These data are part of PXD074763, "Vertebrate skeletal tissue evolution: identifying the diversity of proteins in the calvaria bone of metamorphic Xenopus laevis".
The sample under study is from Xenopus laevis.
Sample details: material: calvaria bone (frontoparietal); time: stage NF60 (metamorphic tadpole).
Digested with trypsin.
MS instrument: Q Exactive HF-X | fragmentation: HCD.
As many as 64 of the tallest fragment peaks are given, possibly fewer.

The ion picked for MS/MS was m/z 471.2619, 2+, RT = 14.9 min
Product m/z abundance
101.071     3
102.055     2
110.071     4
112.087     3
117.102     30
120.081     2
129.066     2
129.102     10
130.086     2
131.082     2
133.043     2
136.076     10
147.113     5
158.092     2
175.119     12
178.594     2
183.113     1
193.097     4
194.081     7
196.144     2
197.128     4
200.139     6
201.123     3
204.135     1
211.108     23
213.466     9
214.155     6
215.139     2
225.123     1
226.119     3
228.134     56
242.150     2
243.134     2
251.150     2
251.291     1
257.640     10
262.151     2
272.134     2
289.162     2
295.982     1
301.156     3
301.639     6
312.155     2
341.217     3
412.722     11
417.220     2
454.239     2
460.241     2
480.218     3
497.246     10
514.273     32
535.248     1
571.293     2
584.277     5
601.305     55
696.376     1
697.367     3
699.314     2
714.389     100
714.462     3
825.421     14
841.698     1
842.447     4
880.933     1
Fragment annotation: y1+ at 175.12 | y2+ at 289.16 | y3+ at 417.22 | y4+ at 514.27 | y4++ at 257.64 | y5+ at 601.31 | y5++ at 301.16 | y6+ at 714.39 | y7+ at 842.45 | b2+ at 228.13 | b3+ at 341.22 | y1-NH3+ at 158.09 | y2-NH3+ at 272.13 | y4-NH3+ at 497.25 | y5-NH3+ at 584.28 | y6-H2O+ at 696.38 | y6-NH3+ at 697.37 | y7-NH3+ at 825.42 | y7-H2O++ at 412.72 | b2-NH3+ at 211.11 | a2+ at 200.14 | int(IS-H2O) at 183.11 | int(IS) at 201.12 | int(QI-CO) at 214.16 | int(PQ) at 226.12 | int(QI) at 242.15 | immonium Q at 101.07 | immonium R-NH3 at 112.09
Candidate: VQISPQNR, probability 0.99
Mods: none | Chemical formula: C39H68N14O13 | Explained intensity: 73% | Backbone bonds with an ion: 7 of 7 | Order taken from the database: none